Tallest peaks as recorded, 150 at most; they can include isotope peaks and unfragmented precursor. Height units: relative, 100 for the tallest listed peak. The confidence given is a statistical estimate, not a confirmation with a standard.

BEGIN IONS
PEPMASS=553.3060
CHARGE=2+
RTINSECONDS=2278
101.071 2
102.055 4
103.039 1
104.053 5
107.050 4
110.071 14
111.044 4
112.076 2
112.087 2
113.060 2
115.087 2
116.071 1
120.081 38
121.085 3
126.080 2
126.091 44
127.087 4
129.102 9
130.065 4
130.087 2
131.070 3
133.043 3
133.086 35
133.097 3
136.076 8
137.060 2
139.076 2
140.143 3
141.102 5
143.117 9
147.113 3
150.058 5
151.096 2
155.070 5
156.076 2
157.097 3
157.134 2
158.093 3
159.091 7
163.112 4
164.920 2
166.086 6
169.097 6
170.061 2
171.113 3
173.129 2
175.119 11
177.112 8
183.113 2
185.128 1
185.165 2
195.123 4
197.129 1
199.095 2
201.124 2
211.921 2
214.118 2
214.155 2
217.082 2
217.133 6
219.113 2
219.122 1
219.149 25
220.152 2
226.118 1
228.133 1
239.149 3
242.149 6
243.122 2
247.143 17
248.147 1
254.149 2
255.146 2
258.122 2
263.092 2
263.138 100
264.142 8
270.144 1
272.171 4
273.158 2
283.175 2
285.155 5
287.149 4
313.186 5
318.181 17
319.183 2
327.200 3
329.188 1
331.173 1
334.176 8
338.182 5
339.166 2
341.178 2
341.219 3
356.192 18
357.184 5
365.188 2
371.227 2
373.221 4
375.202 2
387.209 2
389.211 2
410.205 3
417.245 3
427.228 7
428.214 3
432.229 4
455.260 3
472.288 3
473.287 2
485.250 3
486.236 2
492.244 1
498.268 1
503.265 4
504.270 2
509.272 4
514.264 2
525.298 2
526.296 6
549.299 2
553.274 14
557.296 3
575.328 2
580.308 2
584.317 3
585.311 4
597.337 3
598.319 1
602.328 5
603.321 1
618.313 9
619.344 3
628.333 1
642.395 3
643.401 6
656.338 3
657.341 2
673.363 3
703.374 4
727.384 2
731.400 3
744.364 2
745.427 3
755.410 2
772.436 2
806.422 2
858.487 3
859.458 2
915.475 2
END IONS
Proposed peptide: VFAVNAK[Acetyl]APF
Assignment confidence: 99%
Close rivals: -
Molecular formula: C54H80N12O13 | Monoisotopic mass: 1104.5968 Da | Precursor error: +0.6 ppm | Cleavages seen: 7 of 9 | Source protein: 3-oxoacyl-[acyl-carrier protein] reductase (SCO6282, Q93S07) | Protein positions: 127-136 | Cleavage: one end was not made by the enzyme
Explained peaks: 120.081 (imm. F); 121.085 (imm. F+i); 126.091 (imm. K(ac)-NH3); 143.117 (imm. K(ac)); 166.086 (y1); 219.149 (a2); 220.152 (a2+i); 247.143 (b2); 248.147 (b2+i); 263.138 (y2); 264.142 (y2+i); 285.155 (internal AVN); 313.186 (internal AK[Acetyl]A); 318.181 (b3); 319.183 (b3+i); 334.176 (y3); 356.192 (internal NAK[Acetyl]); 417.245 (b4); 427.228 (internal NAK[Acetyl]A); 455.260 (internal VNAK[Acetyl]); 514.264 (b5-NH3); 584.317 (b6-H2O); 602.328 (b6); 755.410 (b7-NH3); 772.436 (b7); 859.458 (y8)

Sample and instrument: The sample analysed here came from Streptomyces coelicolor. Conditions of this sample: strain: M145; material: mycelium cells; medium: TSB with 50 mM glucose; time: log phase, 2 days. Digestion of the proteins employed trypsin. MS instrument: Q Exactive HF-X | fragmentation: HCD.